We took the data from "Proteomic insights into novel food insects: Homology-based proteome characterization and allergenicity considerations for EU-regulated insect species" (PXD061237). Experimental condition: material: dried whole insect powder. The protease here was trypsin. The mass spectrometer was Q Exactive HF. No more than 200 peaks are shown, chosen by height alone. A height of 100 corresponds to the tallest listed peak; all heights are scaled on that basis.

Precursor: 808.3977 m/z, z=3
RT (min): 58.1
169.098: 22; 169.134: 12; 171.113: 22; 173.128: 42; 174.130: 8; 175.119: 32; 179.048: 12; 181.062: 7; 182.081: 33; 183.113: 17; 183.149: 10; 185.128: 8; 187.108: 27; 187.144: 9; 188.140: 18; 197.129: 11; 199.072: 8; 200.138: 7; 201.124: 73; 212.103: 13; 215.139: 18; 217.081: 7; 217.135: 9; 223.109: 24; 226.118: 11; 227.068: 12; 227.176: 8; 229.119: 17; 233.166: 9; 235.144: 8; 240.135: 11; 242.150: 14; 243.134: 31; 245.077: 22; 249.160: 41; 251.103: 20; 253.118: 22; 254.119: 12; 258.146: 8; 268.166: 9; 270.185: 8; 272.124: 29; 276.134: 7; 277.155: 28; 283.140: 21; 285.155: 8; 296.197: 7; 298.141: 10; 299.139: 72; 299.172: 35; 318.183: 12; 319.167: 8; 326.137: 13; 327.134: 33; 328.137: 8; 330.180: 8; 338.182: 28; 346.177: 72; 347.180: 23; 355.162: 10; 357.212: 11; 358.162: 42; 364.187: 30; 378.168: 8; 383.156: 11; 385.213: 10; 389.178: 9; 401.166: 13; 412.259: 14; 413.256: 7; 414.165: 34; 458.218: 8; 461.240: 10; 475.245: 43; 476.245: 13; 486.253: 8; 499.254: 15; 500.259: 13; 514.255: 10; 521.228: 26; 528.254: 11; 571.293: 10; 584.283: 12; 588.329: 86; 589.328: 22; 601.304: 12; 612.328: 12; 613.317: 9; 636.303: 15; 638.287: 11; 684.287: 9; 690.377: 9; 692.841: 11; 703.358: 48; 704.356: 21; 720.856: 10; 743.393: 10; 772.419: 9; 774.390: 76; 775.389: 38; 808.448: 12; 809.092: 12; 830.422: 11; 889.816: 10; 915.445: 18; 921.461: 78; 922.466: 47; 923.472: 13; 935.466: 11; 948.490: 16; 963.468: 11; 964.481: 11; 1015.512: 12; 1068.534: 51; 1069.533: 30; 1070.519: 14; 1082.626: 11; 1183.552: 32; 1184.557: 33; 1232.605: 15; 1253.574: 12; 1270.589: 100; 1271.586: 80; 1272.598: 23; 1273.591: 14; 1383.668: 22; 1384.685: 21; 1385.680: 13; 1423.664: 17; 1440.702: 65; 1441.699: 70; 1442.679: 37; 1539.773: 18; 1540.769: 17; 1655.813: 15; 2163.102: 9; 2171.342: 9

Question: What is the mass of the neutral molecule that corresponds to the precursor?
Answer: 2422.171 Da, found by subtracting 1.00728 from the m/z and multiplying the difference by 3.

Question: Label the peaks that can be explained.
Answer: 175.119 y1 +R | 338.182 y2 +Y | 475.245 y3 +H | 588.329 y4 +L | 703.358 y5 +D | 774.390 y6 +A | 921.461 y7 +F | 461.240 y7++ | 1068.534 y8 +F | 1183.552 y9 +D | 1270.589 y10 +S | 1383.668 y11 +L | 1440.702 y12 +G | 720.856 y12++ | 1539.773 y13 +V | 201.124 b2 +LS | 364.187 b3 +Y | 458.218 y3-NH3 | 571.293 y4-NH3 | 1253.574 y10-NH3 | 1423.664 y12-NH3 | 183.113 b2-H2O | 346.177 b3-H2O | 173.128 a2 | 171.113 internal-GL | 215.139 internal-LE-CO | 217.081 internal-ED-CO | 223.109 internal-SY-CO | 227.068 internal-ED-H2O | 229.119 internal-DL | 240.135 internal-GLS-H2O | 243.134 internal-LE | 245.077 internal-ED | 249.160 internal-YL-CO | 251.103 internal-SY | 258.146 internal-GLS | 272.124 internal-DVG | 277.155 internal-YL | 299.139 internal-YY-CO | 327.134 internal-YY | 357.212 internal-VGLS | 358.162 internal-LED | 385.213 internal-DVGL | 401.166 internal-EDVG | 414.165 internal-SYY | 521.228 internal-YLED | 174.130 a2 isotope | 328.137 internal-YY isotope | 347.180 b3-H2O isotope | 476.245 y3 isotope | 589.328 y4 isotope | 704.356 y5 isotope | 775.389 y6 isotope | 922.466 y7 isotope | 923.472 y7 2nd isotope | 1069.533 y8 isotope | 1184.557 y9 isotope | 1271.586 y10 isotope | 1272.598 y10 2nd isotope | 1273.591 y10 3rd isotope | 1441.699 y12 isotope | 1540.769 y13 isotope

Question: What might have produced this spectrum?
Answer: LSYYLEDVGLSDFFADLHYR
Probability: 99%

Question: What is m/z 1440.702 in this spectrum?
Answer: m/z 1440.702 represents y12, namely the last 12 residues (GLSDFFADLHYR), charge 1+.